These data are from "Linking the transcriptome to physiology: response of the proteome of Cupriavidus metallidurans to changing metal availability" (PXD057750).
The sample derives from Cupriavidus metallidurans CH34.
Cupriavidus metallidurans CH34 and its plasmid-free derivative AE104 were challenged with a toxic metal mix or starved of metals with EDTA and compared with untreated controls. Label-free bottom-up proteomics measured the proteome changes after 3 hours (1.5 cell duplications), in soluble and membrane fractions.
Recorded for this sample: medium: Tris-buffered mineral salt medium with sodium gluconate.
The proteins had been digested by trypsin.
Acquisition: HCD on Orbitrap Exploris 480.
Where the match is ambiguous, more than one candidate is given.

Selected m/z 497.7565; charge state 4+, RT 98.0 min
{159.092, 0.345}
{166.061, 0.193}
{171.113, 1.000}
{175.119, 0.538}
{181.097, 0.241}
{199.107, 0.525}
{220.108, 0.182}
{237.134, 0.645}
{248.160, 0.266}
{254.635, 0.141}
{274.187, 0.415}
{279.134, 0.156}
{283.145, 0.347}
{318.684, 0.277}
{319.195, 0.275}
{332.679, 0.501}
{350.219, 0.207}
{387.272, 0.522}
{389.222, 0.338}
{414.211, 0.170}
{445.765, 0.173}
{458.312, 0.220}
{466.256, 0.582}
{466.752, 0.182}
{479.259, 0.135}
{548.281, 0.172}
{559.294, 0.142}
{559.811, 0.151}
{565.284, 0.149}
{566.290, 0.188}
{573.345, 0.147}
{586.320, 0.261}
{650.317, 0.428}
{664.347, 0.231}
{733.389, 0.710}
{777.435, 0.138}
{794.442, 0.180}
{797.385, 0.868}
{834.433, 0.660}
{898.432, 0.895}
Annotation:
237.134: b2
466.256: y8++
159.092: imm W
319.195: y3
248.160: y2
350.219: b3
566.290: b5
794.442: y7
548.281: b5-H2O
559.294: y9++
479.259: b4
Candidates, best first:
  VHLESFSAWHNTLFATK: 99%
PTMs: none
Chemical formula: C93H134N24O25
Precursor error: +0.9 ppm
Intensity explained: 23%
Peptide ends: one end was not made by the enzyme